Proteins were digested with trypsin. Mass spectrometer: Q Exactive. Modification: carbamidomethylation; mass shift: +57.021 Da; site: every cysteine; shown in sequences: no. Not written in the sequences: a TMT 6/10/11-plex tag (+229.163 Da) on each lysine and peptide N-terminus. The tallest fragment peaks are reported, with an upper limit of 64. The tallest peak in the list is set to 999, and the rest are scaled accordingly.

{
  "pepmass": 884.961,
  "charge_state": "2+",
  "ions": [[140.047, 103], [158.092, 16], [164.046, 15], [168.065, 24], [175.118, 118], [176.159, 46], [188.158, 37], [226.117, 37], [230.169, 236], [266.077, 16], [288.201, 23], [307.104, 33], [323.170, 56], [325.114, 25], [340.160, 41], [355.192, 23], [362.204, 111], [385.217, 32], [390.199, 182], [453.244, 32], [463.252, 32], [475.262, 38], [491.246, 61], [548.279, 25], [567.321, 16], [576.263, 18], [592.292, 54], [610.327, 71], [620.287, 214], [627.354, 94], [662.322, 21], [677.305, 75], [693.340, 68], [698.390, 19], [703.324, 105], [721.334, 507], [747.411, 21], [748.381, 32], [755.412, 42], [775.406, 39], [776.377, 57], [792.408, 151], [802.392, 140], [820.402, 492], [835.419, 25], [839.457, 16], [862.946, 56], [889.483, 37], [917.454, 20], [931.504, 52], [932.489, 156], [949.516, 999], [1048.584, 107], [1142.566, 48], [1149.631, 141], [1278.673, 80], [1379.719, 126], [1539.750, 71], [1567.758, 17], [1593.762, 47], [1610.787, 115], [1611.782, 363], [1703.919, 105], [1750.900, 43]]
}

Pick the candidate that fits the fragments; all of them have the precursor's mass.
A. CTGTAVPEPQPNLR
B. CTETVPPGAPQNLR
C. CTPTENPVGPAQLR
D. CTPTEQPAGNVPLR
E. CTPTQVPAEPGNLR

B - CTETVPPGAPQNLR. b and y ions that find a matching peak: 9 for A, 18 for B, 6 for C, 6 for D and 6 for E.

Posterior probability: 99%
Peak assignments: 158.092 [y1-NH3], 175.118 [y1], 226.117 [PQ internal], 230.169 [intact tag], 288.201 [y2], 323.170 [PPGA internal], 340.160 [PQN internal], 362.204 [a1], 385.217 [y3-NH3], 390.199 [b1], 453.244 [PQNL internal], 463.252 [a2], 475.262 [y9^2], 491.246 [b2], 548.279 [PPGAPQ internal], 592.292 [a3], 610.327 [y5-NH3], 620.287 [b3], 627.354 [y5], 693.340 [a4], 698.390 [y6], 703.324 [b4-H2O], 721.334 [b4], 755.412 [y7], 792.408 [a5], 802.392 [b5-H2O], 820.402 [b5], 917.454 [b6], 932.489 [y9-NH3], 949.516 [y9], 1048.584 [y10], 1142.566 [b9], 1149.631 [y11], 1278.673 [y12], 1379.719 [y13]